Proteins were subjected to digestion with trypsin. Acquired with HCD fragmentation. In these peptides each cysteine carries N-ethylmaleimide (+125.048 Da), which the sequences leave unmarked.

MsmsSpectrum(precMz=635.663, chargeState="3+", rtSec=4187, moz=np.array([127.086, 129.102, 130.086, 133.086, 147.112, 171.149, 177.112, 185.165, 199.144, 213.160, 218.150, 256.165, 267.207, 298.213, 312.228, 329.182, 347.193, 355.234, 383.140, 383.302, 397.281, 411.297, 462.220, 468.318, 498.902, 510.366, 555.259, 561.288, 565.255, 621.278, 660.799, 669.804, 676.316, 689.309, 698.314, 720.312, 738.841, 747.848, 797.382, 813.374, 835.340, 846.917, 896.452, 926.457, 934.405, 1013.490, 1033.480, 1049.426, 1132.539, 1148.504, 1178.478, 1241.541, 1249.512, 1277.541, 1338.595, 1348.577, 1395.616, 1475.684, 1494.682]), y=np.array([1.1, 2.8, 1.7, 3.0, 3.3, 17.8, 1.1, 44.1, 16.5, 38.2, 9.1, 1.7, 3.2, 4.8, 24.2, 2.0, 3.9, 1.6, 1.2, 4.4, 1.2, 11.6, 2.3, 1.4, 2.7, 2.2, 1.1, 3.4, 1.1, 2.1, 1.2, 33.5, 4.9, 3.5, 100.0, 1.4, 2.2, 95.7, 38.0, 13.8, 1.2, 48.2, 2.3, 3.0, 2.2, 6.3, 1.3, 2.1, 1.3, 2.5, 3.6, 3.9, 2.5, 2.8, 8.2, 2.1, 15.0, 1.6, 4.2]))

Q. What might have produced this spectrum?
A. LVVVVGPCSIHDVDEAK
Conf.: high, 99%
Alternative assignments: n/a

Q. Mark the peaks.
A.
147.11 → y1
218.15 → y2
347.19 → y3
462.22 → y4
561.29 → y5
676.32 → y6
813.37 → y7
926.46 → y8
1013.49 → y9
1241.54 → y10
621.28 → y10(2+)
1338.60 → y11
669.80 → y11(2+)
1395.62 → y12
698.31 → y12(2+)
1494.68 → y13
747.85 → y13(2+)
797.38 → y14(2+)
846.92 → y15(2+)
896.45 → y16(2+)
213.16 → b2
312.23 → b3
411.30 → b4
510.37 → b5
129.10 → y1-H2O
130.09 → y1-NH3
329.18 → y3-H2O
660.80 → y11-H2O(2+)
689.31 → y12-H2O(2+)
738.84 → y13-H2O(2+)
185.17 → a2
383.30 → a4
171.15 → internal VV-CO
199.14 → internal VV
256.17 → internal VVG
298.21 → internal VVV
355.23 → internal VVVG
383.14 → internal GPC
397.28 → internal VVVV